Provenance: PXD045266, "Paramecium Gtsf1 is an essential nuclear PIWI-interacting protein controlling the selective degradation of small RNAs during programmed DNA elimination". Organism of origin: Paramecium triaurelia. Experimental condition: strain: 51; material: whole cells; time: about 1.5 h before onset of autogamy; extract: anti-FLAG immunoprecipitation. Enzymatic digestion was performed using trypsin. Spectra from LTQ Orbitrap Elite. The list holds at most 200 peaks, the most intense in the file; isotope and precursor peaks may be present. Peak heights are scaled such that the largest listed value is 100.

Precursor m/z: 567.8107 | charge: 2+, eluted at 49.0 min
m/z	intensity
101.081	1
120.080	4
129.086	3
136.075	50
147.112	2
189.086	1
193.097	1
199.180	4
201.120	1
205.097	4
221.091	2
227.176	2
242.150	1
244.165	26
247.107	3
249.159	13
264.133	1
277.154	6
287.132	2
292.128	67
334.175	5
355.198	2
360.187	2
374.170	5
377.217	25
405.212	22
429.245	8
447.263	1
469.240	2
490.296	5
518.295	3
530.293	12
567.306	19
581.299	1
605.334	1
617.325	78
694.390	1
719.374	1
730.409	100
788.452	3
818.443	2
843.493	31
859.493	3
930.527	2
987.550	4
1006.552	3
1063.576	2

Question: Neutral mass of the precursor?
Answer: Take the m/z, subtract 1.00728, multiply what remains by 2, and you get 1133.607 Da.

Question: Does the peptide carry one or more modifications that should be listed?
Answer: None.

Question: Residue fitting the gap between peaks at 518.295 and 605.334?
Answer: Gap 87.039: serine (S), residue mass 87.032.

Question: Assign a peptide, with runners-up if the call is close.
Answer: AGYIISTGQPK
Confidence in the match: 99%
Not ruled out: n/a

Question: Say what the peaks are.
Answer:
- 136.075: immonium Y
- 147.112: y1
- 189.086: internal ST
- 193.097: internal GY-CO
- 199.180: internal II-CO
- 221.091: internal GY
- 227.176: internal II
- 244.165: y2
- 249.159: internal YI-CO
- 264.133: a3
- 277.154: internal YI
- 292.128: b3
- 334.175: internal GYI
- 355.198: y3-NH3
- 377.217: a4
- 405.212: b4
- 429.245: y4
- 447.263: internal GYII
- 518.295: b5
- 530.293: y5
- 605.334: b6
- 617.325: y6
- 730.409: y7
- 843.493: y8
- 1006.552: y9
- 1063.576: y10

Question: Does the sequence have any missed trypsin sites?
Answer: None were missed.

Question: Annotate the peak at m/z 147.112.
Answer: m/z 147.112 is assigned as y1, that is, the last residue (K), charge 1+.

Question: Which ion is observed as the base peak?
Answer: The signal at m/z 730.409 corresponds to y7, namely the last 7 residues (ISTGQPK), charge 1+.

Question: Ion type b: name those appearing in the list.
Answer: b3, b4, b5 and b6.